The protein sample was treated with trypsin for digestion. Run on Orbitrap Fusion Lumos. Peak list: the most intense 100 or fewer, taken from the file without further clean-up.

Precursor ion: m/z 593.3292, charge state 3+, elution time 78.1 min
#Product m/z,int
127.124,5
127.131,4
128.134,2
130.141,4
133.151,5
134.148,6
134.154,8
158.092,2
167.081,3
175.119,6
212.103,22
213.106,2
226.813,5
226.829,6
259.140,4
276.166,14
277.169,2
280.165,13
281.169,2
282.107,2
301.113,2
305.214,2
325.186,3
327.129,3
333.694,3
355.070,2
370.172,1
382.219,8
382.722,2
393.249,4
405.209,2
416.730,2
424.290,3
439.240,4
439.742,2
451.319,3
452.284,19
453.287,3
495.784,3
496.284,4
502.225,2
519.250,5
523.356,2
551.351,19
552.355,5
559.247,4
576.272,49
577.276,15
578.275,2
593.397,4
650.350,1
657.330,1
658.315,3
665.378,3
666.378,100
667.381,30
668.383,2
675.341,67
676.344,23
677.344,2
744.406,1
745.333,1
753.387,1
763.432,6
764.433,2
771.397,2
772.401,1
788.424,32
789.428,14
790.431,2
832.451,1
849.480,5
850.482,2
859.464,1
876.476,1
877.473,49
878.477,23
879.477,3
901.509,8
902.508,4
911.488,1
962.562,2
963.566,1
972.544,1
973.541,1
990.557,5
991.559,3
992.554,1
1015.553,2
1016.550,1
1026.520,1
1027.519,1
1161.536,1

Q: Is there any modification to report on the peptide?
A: Modified: yes (a TMTpro tag on the N-terminus).

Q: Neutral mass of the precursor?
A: Taking the proton mass 1.00728 off the m/z and then multiplying by 3 gives 1776.966 Da.

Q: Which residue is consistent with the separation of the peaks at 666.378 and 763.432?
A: Here the gap is 97.054, a match for proline (P) with its residue mass of 97.053.

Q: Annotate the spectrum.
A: 127.12 reporter | 127.13 reporter | 128.13 reporter | 130.14 reporter | 133.15 reporter | 134.15 reporter | 134.15 reporter | 158.09 y1-NH3+ | 175.12 y1+ | 212.10 int(PN) | 213.11 int(PN) isotope | 259.14 y2-NH3+ | 276.17 y2+ | 277.17 y2+ isotope | 301.11 int(GNE) | 305.21 cleaved tag | 325.19 int(PNL) | 327.13 int(DPN) | 405.21 y3+ | 424.29 a1+ | 452.28 b1+ | 453.29 b1+ isotope | 502.23 y4-NH3+ | 519.25 y4+ | 523.36 a2+ | 551.35 b2+ | 552.36 b2+ isotope | 559.25 y5-NH3+ | 576.27 y5+ | 577.28 y5+ isotope | 578.28 y5+ 2nd isotope | 657.33 y6-H2O+ | 658.32 y6-NH3+ | 666.38 b3+ | 667.38 b3+ isotope | 668.38 b3+ 2nd isotope | 675.34 y6+ | 676.34 y6+ isotope | 677.34 y6+ 2nd isotope | 763.43 b4+ | 764.43 b4+ isotope | 771.40 y7-NH3+ | 772.40 y7-NH3+ isotope | 788.42 y7+ | 789.43 y7+ isotope | 790.43 y7+ 2nd isotope | 849.48 a5+ | 850.48 a5+ isotope | 859.46 b5-H2O+ | 877.47 b5+ | 878.48 b5+ isotope | 879.48 b5+ 2nd isotope | 901.51 y8+ | 902.51 y8+ isotope | 962.56 a6+ | 963.57 a6+ isotope | 972.54 b6-H2O+ | 973.54 b6-H2O+ isotope | 990.56 b6+ | 991.56 b6+ isotope | 992.55 b6+ 2nd isotope | 1015.55 y9+ | 1016.55 y9+ isotope

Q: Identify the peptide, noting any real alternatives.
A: {"[+304.2071]-FVDPNLLVGNETR": 0.99}